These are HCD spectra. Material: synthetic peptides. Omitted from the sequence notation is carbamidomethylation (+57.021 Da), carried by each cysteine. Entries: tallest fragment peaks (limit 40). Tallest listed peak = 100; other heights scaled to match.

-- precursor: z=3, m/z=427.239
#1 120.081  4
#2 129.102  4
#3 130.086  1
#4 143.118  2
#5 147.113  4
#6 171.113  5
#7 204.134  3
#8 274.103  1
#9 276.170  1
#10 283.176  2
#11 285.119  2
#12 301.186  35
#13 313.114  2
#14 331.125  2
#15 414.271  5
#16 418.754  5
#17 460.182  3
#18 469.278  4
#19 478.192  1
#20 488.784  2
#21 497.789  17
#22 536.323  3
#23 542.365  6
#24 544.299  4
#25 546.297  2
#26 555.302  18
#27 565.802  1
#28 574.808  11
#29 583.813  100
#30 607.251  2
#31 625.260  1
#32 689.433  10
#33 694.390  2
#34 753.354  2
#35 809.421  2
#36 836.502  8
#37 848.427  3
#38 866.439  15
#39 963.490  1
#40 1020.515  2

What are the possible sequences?
1) IGDGTFFKIPGK: 0.99

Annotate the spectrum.
- y1, 147.113
- y2, 204.134
- y3, 301.186
- y4, 414.271
- y5, 542.365
- y6, 689.433
- y7, 836.502
- y7++, 418.754
- y8++, 469.278
- y9++, 497.789
- y10++, 555.302
- y11++, 583.813
- b2, 171.113
- b8, 866.439
- y1-H2O, 129.102
- y1-NH3, 130.086
- y3-H2O, 283.176
- y9-H2O++, 488.784
- y10-H2O++, 546.297
- y11-H2O++, 574.808
- b8-H2O, 848.427
- a2, 143.118
- internal DGT, 274.103
- internal FK, 276.170
- internal GDGT, 331.125
- internal FFKI, 536.323
- immonium F, 120.081